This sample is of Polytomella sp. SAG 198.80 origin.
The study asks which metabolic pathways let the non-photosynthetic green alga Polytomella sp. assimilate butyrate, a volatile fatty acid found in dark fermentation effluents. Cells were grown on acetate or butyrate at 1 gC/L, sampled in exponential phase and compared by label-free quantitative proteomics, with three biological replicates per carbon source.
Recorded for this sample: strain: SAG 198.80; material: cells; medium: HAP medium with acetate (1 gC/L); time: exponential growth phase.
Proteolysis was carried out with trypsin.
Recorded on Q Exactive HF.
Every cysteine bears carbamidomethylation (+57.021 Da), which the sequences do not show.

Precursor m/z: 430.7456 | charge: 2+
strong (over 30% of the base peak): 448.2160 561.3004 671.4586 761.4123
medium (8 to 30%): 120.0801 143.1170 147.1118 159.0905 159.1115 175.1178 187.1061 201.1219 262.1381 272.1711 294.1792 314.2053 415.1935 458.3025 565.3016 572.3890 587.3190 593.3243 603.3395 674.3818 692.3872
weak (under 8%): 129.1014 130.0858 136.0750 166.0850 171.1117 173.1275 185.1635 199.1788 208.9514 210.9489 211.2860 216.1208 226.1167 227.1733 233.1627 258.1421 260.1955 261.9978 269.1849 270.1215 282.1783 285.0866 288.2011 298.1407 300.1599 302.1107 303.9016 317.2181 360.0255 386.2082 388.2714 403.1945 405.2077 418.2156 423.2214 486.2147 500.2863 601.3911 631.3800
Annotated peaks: 147.1118 is y1, 262.1381 is y2, 448.2160 is y3, 561.3004 is y4, 674.3818 is y5, 761.4123 is y6, 187.1061 is b2, 129.1014 is y1-H2O, 130.0858 is y1-NH3, 282.1783 is b3-H2O, 159.1115 is a2, 173.1275 is SL-CO internal, 199.1788 is LL-CO internal, 201.1219 is SL internal, 227.1733 is LL internal, 302.1107 is WD internal, 314.2053 is SLL internal, 415.1935 is LWD internal, 500.2863 is SLLW internal, 159.0905 is immonium W
Suggested sequence: VSLLWDK
Posterior probability: 99%
Mods: none
Intensity explained: 54%
Bond coverage: 6 of 6
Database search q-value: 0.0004